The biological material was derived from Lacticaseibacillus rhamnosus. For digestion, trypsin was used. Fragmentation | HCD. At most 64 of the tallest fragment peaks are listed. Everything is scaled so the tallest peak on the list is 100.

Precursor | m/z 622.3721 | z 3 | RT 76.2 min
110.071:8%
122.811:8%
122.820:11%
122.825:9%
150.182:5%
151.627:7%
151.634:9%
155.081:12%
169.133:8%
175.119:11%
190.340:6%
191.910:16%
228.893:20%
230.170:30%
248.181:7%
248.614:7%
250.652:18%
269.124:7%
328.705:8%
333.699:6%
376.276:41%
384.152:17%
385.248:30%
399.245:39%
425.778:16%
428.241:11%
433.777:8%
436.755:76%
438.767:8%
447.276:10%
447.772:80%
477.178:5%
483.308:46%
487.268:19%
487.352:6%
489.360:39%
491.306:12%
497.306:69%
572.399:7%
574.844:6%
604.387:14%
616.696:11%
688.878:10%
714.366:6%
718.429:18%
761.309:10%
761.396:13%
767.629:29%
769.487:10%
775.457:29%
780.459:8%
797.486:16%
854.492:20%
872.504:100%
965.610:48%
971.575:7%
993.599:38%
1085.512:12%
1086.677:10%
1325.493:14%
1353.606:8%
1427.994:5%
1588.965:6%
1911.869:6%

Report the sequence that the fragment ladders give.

With m/z 622.3721 and charge 3+, the precursor has a neutral mass of 1864.094 Da.

Start at 19.018 (water plus a proton) and follow the y series from the C-terminus:
y1 376.276: +357.258 = K(+229.16)
y2 489.360: +113.084 = L/I
y3 604.387: +115.027 = D
y4 718.429: +114.042 = N
y5 775.457: +57.028 = G
y6 872.504: +97.047 = P
y7 971.575: +99.071 = V
Remainder from the last y ion to MH+: 893.53 = an open gap

The b ions, taken from the N-terminus, build up from a proton (1.007):
b? 797.486: +796.479 = an open gap
b? 993.599: +196.113 = a mass that would fit P + V

Given the precursor mass, the b ion at 797.486 and the y ion at 971.575 break bonds that are 97.05 apart: P

From these steps alone: (796.479 Da)PVPGNDLK(tmt). Each L may be isoleucine.

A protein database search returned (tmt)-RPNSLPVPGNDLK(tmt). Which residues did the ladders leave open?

796.479: (tmt)-RPNSL, 796.476 by calculation
Peptide mass: 1864.094 Da (calculated).

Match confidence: 0.99
Peak identities: {"y1": 376.276, "y2": 489.360, "y3": 604.387, "y4": 718.429, "y5": 775.457, "y6": 872.504, "y6²⁺": 436.755, "y7": 971.575, "b5": 797.486, "b5²⁺": 399.245, "b6²⁺": 447.772, "b7": 993.599, "b7²⁺": 497.306, "b11²⁺": 688.878, "y6-H2O": 854.492, "y6-NH3²⁺": 428.241, "b4-H2O²⁺": 333.699, "b5-NH3": 780.459, "b6-H2O²⁺": 438.767, "a5": 769.487, "a7": 965.610, "p-NH3³⁺": 616.696, "internal-PG": 155.081, "internal-PGN": 269.124, "internal-PGND": 384.152, "cleaved tag": 230.170}